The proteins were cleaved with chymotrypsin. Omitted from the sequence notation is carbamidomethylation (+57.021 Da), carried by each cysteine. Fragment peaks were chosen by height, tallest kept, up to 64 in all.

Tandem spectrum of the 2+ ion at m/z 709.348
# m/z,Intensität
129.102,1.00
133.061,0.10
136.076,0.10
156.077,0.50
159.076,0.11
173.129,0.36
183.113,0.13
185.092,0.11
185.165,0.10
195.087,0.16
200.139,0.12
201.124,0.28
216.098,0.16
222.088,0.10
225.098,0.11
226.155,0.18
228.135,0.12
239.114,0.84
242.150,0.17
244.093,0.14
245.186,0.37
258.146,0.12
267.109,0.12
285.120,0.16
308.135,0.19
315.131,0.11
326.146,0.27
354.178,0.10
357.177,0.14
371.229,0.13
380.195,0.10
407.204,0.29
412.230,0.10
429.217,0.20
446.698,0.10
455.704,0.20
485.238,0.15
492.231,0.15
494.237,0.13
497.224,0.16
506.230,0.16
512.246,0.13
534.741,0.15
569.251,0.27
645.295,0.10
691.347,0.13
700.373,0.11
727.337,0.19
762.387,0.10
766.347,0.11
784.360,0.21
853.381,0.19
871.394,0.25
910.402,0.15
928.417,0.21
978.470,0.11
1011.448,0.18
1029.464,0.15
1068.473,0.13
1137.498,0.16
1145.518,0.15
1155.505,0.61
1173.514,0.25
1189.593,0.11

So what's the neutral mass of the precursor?
It is 1416.681 Da, since (m/z − 1.00728) × 2 gives that value.

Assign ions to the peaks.
mz,ion
245.186,y2
239.114,b2
326.146,b3
512.246,b5
727.337,b8
784.360,b9
871.394,b10
928.417,b11
1029.464,b12
1173.514,b14
371.229,y4-H2O
308.135,b3-H2O
407.204,b4-H2O
494.237,b5-H2O
766.347,b9-H2O
853.381,b10-H2O
910.402,b11-H2O
455.704,b11-H2O 2+
1011.448,b12-H2O
506.230,b12-H2O 2+
1068.473,b13-H2O
534.741,b13-H2O 2+
1155.505,b14-H2O
1145.518,a14
159.076,int. GT
173.129,int. SL-CO
183.113,int. SL-H2O
201.124,int. SL
216.098,int. GGT
225.098,int. HS
258.146,int. GSL

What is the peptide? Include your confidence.
THSVSGGTGSGTGSLL
Confidence: confident

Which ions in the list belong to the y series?
y2.

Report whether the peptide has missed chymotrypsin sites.
1, C-terminal to L15.

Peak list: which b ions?
b2, b3, b5, b8, b9, b10, b11, b12 and b14.